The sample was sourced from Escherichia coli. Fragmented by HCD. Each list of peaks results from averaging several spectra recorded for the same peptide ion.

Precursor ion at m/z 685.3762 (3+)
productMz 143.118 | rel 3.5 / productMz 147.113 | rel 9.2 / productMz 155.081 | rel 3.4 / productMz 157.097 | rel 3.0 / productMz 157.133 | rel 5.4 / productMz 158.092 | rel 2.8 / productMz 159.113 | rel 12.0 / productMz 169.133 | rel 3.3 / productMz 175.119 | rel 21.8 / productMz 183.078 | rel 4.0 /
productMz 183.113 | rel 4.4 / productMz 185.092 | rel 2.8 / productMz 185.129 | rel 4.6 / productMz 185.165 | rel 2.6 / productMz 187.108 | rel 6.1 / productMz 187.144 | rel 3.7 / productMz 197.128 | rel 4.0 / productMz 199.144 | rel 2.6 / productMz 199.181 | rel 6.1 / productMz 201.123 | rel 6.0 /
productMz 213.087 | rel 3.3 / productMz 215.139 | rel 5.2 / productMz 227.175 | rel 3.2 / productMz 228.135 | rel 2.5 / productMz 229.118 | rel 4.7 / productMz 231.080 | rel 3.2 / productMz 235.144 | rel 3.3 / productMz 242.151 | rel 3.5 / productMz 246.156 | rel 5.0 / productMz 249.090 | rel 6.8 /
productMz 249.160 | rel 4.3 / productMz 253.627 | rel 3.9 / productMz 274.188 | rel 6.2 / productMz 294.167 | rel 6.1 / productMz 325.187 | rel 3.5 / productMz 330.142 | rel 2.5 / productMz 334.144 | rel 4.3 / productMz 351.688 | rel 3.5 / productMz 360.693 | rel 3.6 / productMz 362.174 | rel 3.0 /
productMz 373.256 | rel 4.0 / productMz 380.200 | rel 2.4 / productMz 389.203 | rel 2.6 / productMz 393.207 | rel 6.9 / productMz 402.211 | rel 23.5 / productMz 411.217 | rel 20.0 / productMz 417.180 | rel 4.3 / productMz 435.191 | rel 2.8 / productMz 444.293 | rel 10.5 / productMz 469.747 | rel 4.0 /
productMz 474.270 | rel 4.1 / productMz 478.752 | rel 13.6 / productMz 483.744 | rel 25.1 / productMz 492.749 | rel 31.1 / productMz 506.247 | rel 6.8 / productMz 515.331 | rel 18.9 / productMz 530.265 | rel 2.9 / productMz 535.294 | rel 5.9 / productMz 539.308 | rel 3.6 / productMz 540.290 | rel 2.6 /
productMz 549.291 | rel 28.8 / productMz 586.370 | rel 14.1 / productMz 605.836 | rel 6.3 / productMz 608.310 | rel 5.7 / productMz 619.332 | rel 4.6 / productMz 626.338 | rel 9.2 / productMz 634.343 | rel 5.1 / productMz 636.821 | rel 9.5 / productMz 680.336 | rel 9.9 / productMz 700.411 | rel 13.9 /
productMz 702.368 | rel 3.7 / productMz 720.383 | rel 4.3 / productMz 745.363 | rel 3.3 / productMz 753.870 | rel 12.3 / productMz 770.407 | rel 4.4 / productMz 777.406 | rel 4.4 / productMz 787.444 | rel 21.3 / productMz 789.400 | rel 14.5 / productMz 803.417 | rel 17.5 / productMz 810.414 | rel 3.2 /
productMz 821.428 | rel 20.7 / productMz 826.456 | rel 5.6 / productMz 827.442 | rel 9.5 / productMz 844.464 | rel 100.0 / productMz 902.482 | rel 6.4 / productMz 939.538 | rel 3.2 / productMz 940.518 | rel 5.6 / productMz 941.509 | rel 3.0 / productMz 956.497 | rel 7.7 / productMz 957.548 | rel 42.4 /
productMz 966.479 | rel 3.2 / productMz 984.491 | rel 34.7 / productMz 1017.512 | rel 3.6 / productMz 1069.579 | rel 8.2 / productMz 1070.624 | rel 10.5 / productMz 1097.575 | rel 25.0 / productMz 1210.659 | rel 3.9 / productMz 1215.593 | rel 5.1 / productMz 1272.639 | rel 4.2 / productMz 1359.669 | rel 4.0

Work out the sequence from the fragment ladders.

Since the precursor at m/z 685.3762 has charge 3+, its neutral mass is 2053.107 Da.

y series read C-terminus first; origin at water plus a proton (19.018):
y1 175.119: +156.101 = R
y2 274.188: +99.069 = V
y3 373.256: +99.068 = V
y4 444.293: +71.037 = A
y5 515.331: +71.038 = A
y6 586.370: +71.039 = A
y7 700.411: +114.041 = N
y8 787.444: +87.033 = S
y9 844.464: +57.020 = G
y10 957.548: +113.084 = L/I
y11 1070.624: +113.076 = L/I
The gap from the last y ion to the whole peptide (MH+) is 983.49, which corresponds to an unassigned stretch

Beginning at a proton (1.007), read the b ions from the N-terminus:
b2 294.167: +293.160 = a gap that may be H + R (this step gives no order)
b4 506.247: +212.080 = a gap that may be D + P (this step gives no order)
b5 619.332: +113.085 = L/I
b6 720.383: +101.051 = T
b7 821.428: +101.045 = T
b8 984.491: +163.063 = Y
b9 1097.575: +113.084 = L/I
b10 1210.659: +113.084 = L/I

Combined: <gap 293.160><gap 212.080>LTTYLLGSNAAAVVR. These steps give only the mass of each gap. Mass does not tell L from I, so L stands for either.

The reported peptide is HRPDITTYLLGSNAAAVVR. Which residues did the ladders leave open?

293.160 Da is HR, whose residues add up to 293.160.
212.080 Da is PD, whose residues add up to 212.080.
The peptide's calculated mass is 2053.107 Da.

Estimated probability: 0.99
Peak labels: y1 at 175.119 | y2 at 274.188 | y3 at 373.256 | y4 at 444.293 | y5 at 515.331 | y6 at 586.370 | y7 at 700.411 | y8 at 787.444 | y9 at 844.464 | y10 at 957.548 | y11 at 1070.624 | b2 at 294.167 | b4 at 506.247 | b4++ at 253.627 | b5 at 619.332 | b6 at 720.383 | b6++ at 360.693 | b7 at 821.428 | b7++ at 411.217 | b8 at 984.491 | b8++ at 492.749 | b9 at 1097.575 | b9++ at 549.291 | b10 at 1210.659 | b10++ at 605.836 | b11++ at 634.343 | b14++ at 770.407 | y1-NH3 at 158.092 | y9-H2O at 826.456 | y9-NH3 at 827.442 | y10-H2O at 939.538 | b3-H2O++ at 187.108 | b6-H2O at 702.368 | b6-H2O++ at 351.688 | b7-H2O at 803.417 | b7-H2O++ at 402.211 | b8-H2O at 966.479 | b8-H2O++ at 483.744 | b9-H2O++ at 540.290 | a8 at 956.497 | a9 at 1069.579 | internal PD-CO at 185.092 | internal IT-CO at 187.144 | internal IT-H2O at 197.128 | internal VV at 199.144 | internal LL-CO at 199.181 | internal DI-CO at 201.123 | internal PD at 213.087 | internal IT at 215.139 | internal LL at 227.175 | internal DI at 229.118 | internal AAV at 242.151 | internal GSNA at 330.142